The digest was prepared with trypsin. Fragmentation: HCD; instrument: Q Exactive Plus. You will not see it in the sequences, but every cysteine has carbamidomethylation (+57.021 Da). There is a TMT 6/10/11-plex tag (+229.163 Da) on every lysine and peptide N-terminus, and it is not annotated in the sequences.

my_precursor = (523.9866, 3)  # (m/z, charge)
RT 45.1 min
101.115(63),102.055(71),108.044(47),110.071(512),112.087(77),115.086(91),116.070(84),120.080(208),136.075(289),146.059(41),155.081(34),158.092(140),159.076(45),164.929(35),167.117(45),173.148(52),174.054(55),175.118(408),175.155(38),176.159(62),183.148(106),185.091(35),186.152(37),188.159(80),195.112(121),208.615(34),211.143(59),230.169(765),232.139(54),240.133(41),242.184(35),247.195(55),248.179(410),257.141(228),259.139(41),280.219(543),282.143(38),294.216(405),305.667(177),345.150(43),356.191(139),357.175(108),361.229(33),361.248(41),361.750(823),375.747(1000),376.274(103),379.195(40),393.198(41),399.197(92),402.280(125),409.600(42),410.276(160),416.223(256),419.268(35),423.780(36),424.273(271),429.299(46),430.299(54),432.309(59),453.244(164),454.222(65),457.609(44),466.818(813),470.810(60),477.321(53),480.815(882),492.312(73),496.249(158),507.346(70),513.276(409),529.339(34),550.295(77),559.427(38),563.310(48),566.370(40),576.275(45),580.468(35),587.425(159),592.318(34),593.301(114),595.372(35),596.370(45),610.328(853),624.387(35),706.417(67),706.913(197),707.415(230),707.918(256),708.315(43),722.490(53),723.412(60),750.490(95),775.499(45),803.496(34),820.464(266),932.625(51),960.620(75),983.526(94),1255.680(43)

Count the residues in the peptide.
Length: 10 residues.

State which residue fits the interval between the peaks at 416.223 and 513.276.
The spacing comes out at 97.053. That corresponds to proline (P), residue mass 97.053.

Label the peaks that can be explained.
175.118 y1; 232.139 y2; 416.223 y4; 208.615 y4 2+; 513.276 y5; 257.141 y5 2+; 610.328 y6; 305.667 y6 2+; 723.412 y7; 820.464 y8; 983.526 y9; 587.425 b1; 294.216 b1 2+; 750.490 b2; 375.747 b2 2+; 424.273 b3 2+; 960.620 b4; 480.815 b4 2+; 529.339 b5 2+; 158.092 y1-NH3; 399.197 y4-NH3; 496.249 y5-NH3; 592.318 y6-H2O; 593.301 y6-NH3; 559.427 a1; 722.490 a2; 932.625 a4; 167.117 int(PP-CO); 183.148 int(PL-CO); 185.091 int(PS); 195.112 int(PP); 211.143 int(PL); 282.143 int(PPS); 379.195 int(PPPS); 112.087 imm R-NH3; 136.075 imm Y; 230.169 tag ion

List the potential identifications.
1. KYPLPPPSGR (confidence 0.99)